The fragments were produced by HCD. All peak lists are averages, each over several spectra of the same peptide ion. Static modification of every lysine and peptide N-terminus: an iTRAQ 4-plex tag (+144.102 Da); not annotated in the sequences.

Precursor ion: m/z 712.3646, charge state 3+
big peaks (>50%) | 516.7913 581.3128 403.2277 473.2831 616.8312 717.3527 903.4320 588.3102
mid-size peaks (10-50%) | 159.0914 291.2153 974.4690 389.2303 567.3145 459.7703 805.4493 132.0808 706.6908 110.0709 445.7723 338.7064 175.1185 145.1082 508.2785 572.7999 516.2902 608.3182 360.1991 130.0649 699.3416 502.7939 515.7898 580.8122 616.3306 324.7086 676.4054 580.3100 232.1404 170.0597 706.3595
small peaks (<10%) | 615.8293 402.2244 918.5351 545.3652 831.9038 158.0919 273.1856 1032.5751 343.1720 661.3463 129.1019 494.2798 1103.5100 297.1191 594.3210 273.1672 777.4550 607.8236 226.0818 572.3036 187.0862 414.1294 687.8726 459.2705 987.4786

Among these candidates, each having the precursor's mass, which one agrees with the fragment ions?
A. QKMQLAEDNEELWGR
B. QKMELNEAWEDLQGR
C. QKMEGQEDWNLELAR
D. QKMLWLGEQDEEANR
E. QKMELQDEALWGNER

QKMELNEAWEDLQGR, labeled B. Matched b and y ion counts: 10 for A, 23 for B, 8 for C, 7 for D and 12 for E.

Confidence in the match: 0.99
Assignments:
m/z 175.12: y1+
m/z 232.14: y2+
m/z 360.20: y3+
m/z 473.28: y4+
m/z 588.31: y5+
m/z 717.35: y6+
m/z 903.43: y7+
m/z 974.47: y8+
m/z 1103.51: y9+
m/z 273.17: b1+
m/z 545.37: b2+
m/z 273.19: b2++
m/z 676.41: b3+
m/z 338.71: b3++
m/z 805.45: b4+
m/z 403.23: b4++
m/z 918.54: b5+
m/z 459.77: b5++
m/z 1032.58: b6+
m/z 516.79: b6++
m/z 581.31: b7++
m/z 616.83: b8++
m/z 831.90: b11++
m/z 158.09: y1-NH3+
m/z 343.17: y3-NH3+
m/z 699.34: y6-H2O+
m/z 508.28: b6-NH3++
m/z 572.30: b7-H2O++
m/z 572.80: b7-NH3++
m/z 607.82: b8-H2O++
m/z 608.32: b8-NH3++
m/z 777.46: a4+
m/z 706.36: parent-H2O+++
m/z 706.69: parent-NH3+++
m/z 159.09: imm. W
m/z 145.11: cleaved tag